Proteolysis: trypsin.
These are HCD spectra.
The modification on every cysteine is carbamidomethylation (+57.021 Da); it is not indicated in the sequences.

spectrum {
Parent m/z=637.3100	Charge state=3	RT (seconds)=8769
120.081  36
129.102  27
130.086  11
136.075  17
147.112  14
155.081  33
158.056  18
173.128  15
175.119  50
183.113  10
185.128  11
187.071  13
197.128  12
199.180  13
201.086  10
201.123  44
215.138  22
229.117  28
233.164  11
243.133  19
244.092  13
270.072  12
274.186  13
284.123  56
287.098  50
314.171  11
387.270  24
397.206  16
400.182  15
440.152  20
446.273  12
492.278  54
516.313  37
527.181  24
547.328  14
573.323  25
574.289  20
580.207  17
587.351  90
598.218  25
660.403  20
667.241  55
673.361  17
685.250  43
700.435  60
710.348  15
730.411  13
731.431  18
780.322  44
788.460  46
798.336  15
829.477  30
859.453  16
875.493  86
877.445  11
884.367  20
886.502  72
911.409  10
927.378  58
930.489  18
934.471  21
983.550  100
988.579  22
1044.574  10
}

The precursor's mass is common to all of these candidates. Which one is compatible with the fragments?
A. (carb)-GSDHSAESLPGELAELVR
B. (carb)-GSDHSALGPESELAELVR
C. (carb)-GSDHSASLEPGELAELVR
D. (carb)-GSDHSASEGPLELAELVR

(carb)-GSDHSASLEPGELAELVR (C).

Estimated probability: 0.99
Peak labels:
983.550: y9
587.351: y5
886.502: y8
700.435: y6
927.378: b9
284.123: internal-EPG
667.241: b7-H2O
492.278: y9++
175.119: y1
201.123: internal-SL
780.322: b8-H2O
685.250: b7
516.313: y4
155.081: internal-PG
829.477: y7
598.218: b6
387.270: y3
527.181: b5
215.138: internal-LE-CO
440.152: b4
243.133: internal-LE
580.207: b6-H2O
397.206: internal-LEPG
173.128: internal-SL-CO
798.336: b8
274.186: y2
187.071: internal-GE
314.171: internal-ELA
185.128: internal-LA
201.086: internal-AE
183.113: internal-SL-H2O